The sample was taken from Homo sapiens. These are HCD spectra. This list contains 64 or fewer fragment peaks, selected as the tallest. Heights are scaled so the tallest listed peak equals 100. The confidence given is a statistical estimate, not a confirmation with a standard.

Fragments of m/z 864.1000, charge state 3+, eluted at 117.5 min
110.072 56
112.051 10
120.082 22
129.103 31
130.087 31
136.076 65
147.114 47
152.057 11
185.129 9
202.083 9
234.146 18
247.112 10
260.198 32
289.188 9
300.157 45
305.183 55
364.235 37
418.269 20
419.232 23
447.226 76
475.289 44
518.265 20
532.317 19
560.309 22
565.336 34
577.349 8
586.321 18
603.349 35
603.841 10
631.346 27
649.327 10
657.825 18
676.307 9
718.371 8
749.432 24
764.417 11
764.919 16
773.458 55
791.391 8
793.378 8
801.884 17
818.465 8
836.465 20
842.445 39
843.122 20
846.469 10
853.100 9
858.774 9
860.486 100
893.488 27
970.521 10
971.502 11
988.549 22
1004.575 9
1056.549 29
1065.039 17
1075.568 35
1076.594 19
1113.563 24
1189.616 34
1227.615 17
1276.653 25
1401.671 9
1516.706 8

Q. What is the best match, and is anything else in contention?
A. LLHVNTASGYGNSSNSQSGLQSQLK
Posterior probability: 99%

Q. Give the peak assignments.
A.
mz,ion
110.072,Imm-H
129.103,y1-H2O
130.087,y1-NH3
136.076,Imm-Y
147.114,y1
202.083,int NS
260.198,y2
364.235,b3
475.289,y4
577.349,b5
586.321,y5-NH3
603.349,y5
657.825,b13++
749.432,b7
773.458,y7
793.378,b16-NH3++
801.884,b16++
836.465,b8
860.486,y8
893.488,b9
988.549,y9
1056.549,b10
1075.568,y10
1113.563,b11
1189.616,y11
1227.615,b12
1276.653,y12
1401.671,b14